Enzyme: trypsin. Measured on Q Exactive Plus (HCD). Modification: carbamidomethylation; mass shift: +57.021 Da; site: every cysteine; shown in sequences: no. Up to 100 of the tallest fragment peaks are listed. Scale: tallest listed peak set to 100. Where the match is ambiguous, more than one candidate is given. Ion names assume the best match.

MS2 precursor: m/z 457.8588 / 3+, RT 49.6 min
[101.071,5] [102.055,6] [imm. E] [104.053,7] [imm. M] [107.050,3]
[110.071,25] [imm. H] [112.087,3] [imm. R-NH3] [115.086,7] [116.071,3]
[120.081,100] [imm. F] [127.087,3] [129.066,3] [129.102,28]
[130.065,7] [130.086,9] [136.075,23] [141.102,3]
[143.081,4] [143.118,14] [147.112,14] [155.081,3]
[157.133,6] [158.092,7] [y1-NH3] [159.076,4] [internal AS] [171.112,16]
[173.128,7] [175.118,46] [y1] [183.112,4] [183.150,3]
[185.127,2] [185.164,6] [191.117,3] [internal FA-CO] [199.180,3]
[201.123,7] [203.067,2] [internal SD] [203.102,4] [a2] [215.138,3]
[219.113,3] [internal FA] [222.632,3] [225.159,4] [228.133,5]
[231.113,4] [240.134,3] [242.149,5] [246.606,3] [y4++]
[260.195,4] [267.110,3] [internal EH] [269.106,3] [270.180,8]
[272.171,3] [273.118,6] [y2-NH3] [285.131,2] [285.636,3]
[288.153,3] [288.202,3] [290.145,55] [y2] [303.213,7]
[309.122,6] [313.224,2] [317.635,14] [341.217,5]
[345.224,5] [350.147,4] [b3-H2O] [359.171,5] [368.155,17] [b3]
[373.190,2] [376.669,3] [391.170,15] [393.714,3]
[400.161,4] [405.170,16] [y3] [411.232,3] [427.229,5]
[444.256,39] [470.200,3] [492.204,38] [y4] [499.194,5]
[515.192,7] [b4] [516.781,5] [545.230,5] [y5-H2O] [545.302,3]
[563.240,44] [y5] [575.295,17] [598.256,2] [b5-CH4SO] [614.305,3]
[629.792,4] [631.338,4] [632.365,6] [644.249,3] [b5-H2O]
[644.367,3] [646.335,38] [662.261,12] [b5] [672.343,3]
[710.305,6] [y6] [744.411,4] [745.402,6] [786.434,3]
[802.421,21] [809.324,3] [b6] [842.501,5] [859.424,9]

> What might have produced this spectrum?
TEHM(ox)FFASDDR (confidence 0.99)

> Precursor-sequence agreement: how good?
The calculated value is m/z 457.8593, and the resulting error is -1.1 ppm.

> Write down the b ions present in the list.
b3, b4, b5 and b6.